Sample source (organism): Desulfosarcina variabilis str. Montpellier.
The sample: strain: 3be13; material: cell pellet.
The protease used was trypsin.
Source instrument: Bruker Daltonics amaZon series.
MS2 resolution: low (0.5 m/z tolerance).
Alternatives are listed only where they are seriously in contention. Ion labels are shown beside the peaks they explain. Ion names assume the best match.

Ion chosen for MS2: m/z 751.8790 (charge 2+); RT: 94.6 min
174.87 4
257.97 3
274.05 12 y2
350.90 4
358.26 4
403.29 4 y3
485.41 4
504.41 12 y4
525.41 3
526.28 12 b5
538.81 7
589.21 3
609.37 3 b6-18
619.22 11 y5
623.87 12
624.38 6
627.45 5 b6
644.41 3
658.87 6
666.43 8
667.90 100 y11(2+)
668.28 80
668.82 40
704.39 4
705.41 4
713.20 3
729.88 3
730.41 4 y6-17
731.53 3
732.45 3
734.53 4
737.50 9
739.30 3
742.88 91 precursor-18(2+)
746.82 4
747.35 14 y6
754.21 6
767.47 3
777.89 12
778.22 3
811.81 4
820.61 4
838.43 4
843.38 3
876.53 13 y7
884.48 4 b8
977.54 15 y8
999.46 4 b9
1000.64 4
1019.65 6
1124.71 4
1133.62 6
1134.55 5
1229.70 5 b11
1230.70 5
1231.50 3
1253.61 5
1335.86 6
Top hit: PAPLFTEQDTEVR
Conf.: 99%
Also possible: none
Matched intensity: 50% | Bond coverage: 8 of 12 | Neutral mass: 1501.743 Da | Residues the ladder does not order: P1-A2, P3-F5, V12-R13